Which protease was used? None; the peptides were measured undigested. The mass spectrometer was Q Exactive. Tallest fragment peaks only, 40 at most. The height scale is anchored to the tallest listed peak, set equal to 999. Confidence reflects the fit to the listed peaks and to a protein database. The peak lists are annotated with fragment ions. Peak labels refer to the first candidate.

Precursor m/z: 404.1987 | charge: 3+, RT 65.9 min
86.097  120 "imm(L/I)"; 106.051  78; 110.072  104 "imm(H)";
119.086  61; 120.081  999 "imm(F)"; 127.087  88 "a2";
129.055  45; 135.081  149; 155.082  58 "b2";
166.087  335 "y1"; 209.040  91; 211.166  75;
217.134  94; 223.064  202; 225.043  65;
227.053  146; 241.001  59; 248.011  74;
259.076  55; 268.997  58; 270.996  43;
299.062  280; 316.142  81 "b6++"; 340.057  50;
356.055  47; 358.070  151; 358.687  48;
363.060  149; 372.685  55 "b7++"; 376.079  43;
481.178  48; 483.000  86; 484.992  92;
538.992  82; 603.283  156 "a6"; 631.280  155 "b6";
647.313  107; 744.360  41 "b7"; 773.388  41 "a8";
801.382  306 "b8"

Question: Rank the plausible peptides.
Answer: GPHMAHLGPFF (firm, 98%)

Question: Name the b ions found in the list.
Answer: b2, b6, b7 and b8.

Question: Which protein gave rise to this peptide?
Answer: Enamelin (ENAM, Q9NRM1), residues 68 to 78.

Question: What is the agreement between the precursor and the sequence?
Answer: The m/z calculates to 404.1991, so the error is -0.9 ppm.

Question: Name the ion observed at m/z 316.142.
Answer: The ion observed at m/z 316.142 is b6++. It represents the first 6 residues (GPHMAH), charge 2+.